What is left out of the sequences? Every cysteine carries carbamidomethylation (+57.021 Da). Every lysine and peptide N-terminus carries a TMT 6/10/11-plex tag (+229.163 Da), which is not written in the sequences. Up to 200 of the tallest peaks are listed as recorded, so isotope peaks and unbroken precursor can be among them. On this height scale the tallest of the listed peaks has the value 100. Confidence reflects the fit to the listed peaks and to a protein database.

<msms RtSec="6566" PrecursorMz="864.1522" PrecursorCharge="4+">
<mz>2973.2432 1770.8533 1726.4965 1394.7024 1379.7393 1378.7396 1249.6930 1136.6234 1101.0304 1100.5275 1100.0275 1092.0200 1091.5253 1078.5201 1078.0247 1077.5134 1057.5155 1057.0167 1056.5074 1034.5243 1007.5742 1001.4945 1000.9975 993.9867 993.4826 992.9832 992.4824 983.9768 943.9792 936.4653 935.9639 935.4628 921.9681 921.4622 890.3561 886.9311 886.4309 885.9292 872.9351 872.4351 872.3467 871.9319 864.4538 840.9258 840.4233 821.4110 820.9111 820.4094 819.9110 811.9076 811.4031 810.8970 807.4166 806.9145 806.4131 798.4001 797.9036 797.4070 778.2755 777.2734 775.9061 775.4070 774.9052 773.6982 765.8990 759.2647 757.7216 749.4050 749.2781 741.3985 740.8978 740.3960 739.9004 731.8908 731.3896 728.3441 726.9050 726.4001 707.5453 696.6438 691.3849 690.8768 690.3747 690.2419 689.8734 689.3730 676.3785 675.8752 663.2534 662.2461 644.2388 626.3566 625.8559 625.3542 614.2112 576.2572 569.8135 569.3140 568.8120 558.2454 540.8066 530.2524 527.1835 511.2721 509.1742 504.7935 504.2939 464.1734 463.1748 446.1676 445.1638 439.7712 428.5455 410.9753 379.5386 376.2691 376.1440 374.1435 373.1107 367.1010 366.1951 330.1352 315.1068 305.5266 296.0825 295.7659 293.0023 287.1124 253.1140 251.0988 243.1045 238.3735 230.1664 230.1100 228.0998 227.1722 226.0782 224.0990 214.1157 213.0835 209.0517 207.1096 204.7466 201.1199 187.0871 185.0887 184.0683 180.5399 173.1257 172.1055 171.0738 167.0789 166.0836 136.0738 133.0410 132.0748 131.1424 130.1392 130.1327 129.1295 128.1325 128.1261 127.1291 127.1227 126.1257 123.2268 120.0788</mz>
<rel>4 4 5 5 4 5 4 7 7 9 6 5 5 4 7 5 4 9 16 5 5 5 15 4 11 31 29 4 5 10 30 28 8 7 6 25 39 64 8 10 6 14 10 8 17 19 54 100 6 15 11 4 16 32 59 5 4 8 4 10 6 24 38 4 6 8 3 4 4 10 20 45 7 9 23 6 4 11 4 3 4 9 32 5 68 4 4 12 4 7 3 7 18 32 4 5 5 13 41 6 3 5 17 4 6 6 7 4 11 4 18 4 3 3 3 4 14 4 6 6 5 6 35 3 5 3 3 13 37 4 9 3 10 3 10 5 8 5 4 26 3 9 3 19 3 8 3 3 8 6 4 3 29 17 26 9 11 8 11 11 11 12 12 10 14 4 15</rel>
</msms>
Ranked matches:
1. GFSKEELETCMVNQSPGCPDYSILSF (99%)
PTMs: only the fixed ones | Precursor error: -15.8 ppm | Intensity explained: 67% | Cleavages seen: 15 of 25 | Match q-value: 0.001 | From protein: 4-aminobutyrate aminotransferase, mitochondrial (Abat, P61922) | Protein positions: 188-213 | Neutral mass: 3452.580 Da | Residues whose order the peaks leave open: G1-K4, P16-I23
Assignments: 166.0836 y1+ +F, 253.1140 y2+ +S, 366.1951 y3+ +L, 439.7712 b4++, 1007.5742 b5+ +E, 504.2939 b5++, 1136.6234 b6+ +E, 568.8120 b6++, 1249.6930 b7+ +L, 625.3542 b7++, 1378.7396 b8+ +E, 689.8734 b8++, 740.3960 b9++ +T, 820.4094 b10++ +C, 1770.8533 b11+ +M, 885.9292 b11++, 935.4628 b12++ +V, 992.4824 b13++ +N, 1056.5074 b14++ +Q, 1100.0275 b15++ +S, 731.3896 b9-H2O++, 811.4031 b10-H2O++, 983.9768 b13-NH3++, 167.0789 internal-SP-H2O, 173.1257 internal-SI-CO, 185.0887 internal-SP, 201.1199 internal-SI, 213.0835 internal-PD, 214.1157 internal-VN, 227.1722 internal-IL, 243.1045 internal-NQ, 251.0988 internal-YS, 315.1068 internal-PGC, 330.1352 internal-NQS, 373.1107 internal-CPD, 376.1440 internal-PDY, 463.1748 internal-PDYS, 527.1835 internal-PGCPD, 576.2572 internal-PDYSI, 690.2419 internal-PGCPDY, 120.0788 immonium F, 133.0410 immonium C(cam), 136.0738 immonium Y, 230.1664 tag ion, 126.1257 reporter ion, 127.1227 reporter ion, 127.1291 reporter ion, 128.1261 reporter ion, 128.1325 reporter ion, 129.1295 reporter ion, 130.1327 reporter ion, 130.1392 reporter ion, 131.1424 reporter ion, 464.1734 internal-PDYS isotope, 504.7935 b5++ isotope, 569.3140 b6++ isotope, 569.8135 b6++ 2nd isotope, 625.8559 b7++ isotope, 626.3566 b7++ 2nd isotope, 690.3747 b8++ isotope, 690.8768 b8++ 2nd isotope, 691.3849 b8++ 3rd isotope, 731.8908 b9-H2O++ isotope, 740.8978 b9++ isotope, 741.3985 b9++ 2nd isotope, 811.9076 b10-H2O++ isotope, 820.9111 b10++ isotope, 821.4110 b10++ 2nd isotope, 886.4309 b11++ isotope, 886.9311 b11++ 2nd isotope, 935.9639 b12++ isotope, 936.4653 b12++ 2nd isotope, 992.9832 b13++ isotope, 993.4826 b13++ 2nd isotope, 993.9867 b13++ 3rd isotope, 1057.0167 b14++ isotope, 1057.5155 b14++ 2nd isotope, 1100.5275 b15++ isotope, 1101.0304 b15++ 2nd isotope, 1379.7393 b8+ isotope

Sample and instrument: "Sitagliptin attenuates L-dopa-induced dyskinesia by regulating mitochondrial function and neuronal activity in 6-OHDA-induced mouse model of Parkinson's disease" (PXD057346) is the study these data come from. Material from Mus musculus was analysed. Sample conditions: run type: fraction series; material: striatum; mixed conditions: vehicle + L-dopa and sitagliptin + L-dopa; fraction: fraction 03. The digestion used trypsin. Instrument and fragmentation method: Orbitrap Exploris 240, HCD.